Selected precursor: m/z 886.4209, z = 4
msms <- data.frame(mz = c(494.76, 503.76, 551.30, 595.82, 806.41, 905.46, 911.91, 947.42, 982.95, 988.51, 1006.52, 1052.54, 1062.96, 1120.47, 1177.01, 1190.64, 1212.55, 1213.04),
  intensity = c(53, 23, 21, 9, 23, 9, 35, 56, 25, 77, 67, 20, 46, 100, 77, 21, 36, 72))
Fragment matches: y10 (1052.54), y16++ (911.91), y17++ +A (947.42), y18++ +A (982.95), y19++ +C(cam) (1062.96), y20++ +D (1120.47), y21++ +L (1177.01), y22++ +A (1212.55), b8 (806.41), b9 +V (905.46), b10 +T (1006.52), b10++ (503.76), b12 +LA (1190.64), b12++ (595.82), b10-H2O (988.51), b10-H2O++ (494.76), b11-H2O++ (551.30), y22++ iso1 (1213.04)
Top candidate: AGYKLGTDVTLALDC(cam)AASEFYEDGKYNLSGEGK, 90%
Calculated monoisotopic mass: 3541.6559 Da; Share of listed intensity explained: 100%; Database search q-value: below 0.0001; Protein match: Enolase (eno, Q88MF9); Order not fixed by the main ion series: A1-D8, S18-D23, G24-K33

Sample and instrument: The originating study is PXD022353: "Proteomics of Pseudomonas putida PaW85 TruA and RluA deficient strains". The sample was prepared from Pseudomonas putida KT2440. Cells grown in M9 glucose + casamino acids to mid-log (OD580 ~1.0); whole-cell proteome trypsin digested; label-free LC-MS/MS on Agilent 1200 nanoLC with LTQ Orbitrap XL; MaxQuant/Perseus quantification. The protein sample was treated with trypsin for digestion. The peptides were measured on LTQ Orbitrap XL.